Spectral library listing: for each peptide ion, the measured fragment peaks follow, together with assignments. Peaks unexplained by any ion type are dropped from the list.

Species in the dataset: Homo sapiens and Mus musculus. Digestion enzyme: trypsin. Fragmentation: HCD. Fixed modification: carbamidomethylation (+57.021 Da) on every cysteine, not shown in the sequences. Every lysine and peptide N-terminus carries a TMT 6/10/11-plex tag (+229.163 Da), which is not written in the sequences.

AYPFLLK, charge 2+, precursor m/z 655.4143
    120.081 5 <imm F>
    136.075 4 <imm Y>
    230.170 100 <tag ion>
    245.129 10 <PF internal>
    273.213 26 <a1>
    301.208 74 <b1>
    358.214 9 <PFL internal>
    376.277 49 <y1>
    436.278 29 <a2>
    464.273 66 <b2>
    489.362 26 <y2>
    602.447 16 <y3>
    680.399 5 <a4>
    708.398 16 <b4>
    749.515 10 <y4>
    793.487 7 <a5>
    821.483 19 <b5>
    846.572 78 <y5>
    934.569 10 <b6>
    1009.635 14 <y6>
Reliability: 0.99

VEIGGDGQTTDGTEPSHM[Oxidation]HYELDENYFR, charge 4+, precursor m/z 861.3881
    110.070 21 <imm H>
    136.075 13 <imm Y>
    158.091 8 <y1-NH3>
    173.054 16 <GD internal>
    175.118 33 <y1>
    185.091 15 <PS internal>
    186.087 18 <GQ internal>
    217.081 8 <TD internal>
    230.075 23 <GGD internal>
    230.169 51 <tag ion>
    256.093 8 <TDG-H2O internal>
    274.102 8 <TDG internal>
    301.243 14 <a1>
    322.148 9 <PSH internal>
    329.237 36 <b1>
    458.280 100 <b2>
    543.369 17 <a3>
    553.352 13 <b3-H2O>
    571.364 63 <b3>
    599.287 15 <y4>
    610.371 10 <b4-H2O>
    628.385 42 <b4>
    685.406 40 <b5>
    728.334 33 <y5>
    800.434 99 <b6>
    843.362 21 <y6>
    857.455 52 <b7>
    956.438 23 <y7>
    985.508 38 <b8>
    1085.486 37 <y8>
    1248.538 30 <y9>
    1385.605 35 <y10>
    1468.636 30 <y11-CH4SO>
Reliability: 0.99

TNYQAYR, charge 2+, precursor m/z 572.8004
    112.086 7 <imm R-NH3>
    136.075 61 <imm Y>
    158.092 23 <y1-NH3>
    175.118 100 <y1>
    230.169 78 <tag ion>
    278.113 7 <NY internal>
    303.221 9 <a1>
    321.154 27 <y2-NH3>
    331.218 25 <b1>
    338.181 8 <y2>
    409.218 8 <y3>
    445.259 40 <b2>
    537.276 7 <y4>
    563.793 9 <p-H2O++>
    564.289 18 <p-NH3++>
    580.328 13 <a3>
    608.324 35 <b3>
    700.346 9 <y5>
    708.386 12 <a4>
    736.381 63 <b4>
    779.426 8 <a5>
    790.397 7 <b5-NH3>
    807.416 47 <b5>
    814.385 19 <y6>
    970.472 24 <b6>
Reliability: 0.99

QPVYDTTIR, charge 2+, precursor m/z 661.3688
    136.075 5 <imm Y>
    158.092 4 <y1-NH3>
    169.134 7 <PV-CO internal>
    175.119 45 <y1>
    197.128 10 <PV internal>
    215.139 4 <TI internal>
    230.170 82 <tag ion>
    271.175 11 <y2-NH3>
    279.097 4 <YD internal>
    288.203 6 <y2>
    330.234 64 <a1>
    358.228 99 <b1>
    360.191 3 <PVY internal>
    455.274 4 <b2>
    474.239 5 <y8-NH3++>
    475.218 11 <PVYD internal>
    490.298 82 <y4>
    554.349 17 <b3>
    576.266 4 <PVYDT internal>
    588.298 4 <y5-NH3>
    605.323 4 <y5>
    652.362 5 <p-H2O++>
    652.854 11 <p-NH3++>
    677.310 5 <PVYDTT internal>
    717.411 12 <b4>
    768.391 12 <y6>
    815.418 4 <b5-NH3>
    832.437 39 <b5>
    867.446 4 <y7>
    915.470 3 <b6-H2O>
    933.484 8 <b6>
    946.503 6 <y8-H2O>
    947.484 8 <y8-NH3>
    964.504 100 <y8>
    1016.519 7 <b7-H2O>
    1034.531 11 <b7>
Reliability: 0.99

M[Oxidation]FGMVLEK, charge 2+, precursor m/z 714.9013
    120.080 5 <imm F>
    230.169 52 <tag ion>
    376.275 32 <y1>
    377.203 3 <b1>
    460.272 4 <b2-CH4SO>
    505.312 6 <y2>
    517.295 4 <b3-CH4SO>
    618.400 8 <y3>
    648.335 9 <b4-CH4SO>
    682.903 100 <p-CH4SO++>
    717.473 5 <y4>
    848.523 3 <y5>
    860.487 5 <b6-CH4SO>
    905.533 4 <y6>
    989.534 5 <b7-CH4SO>
    1052.591 10 <y7>
Reliability: 0.99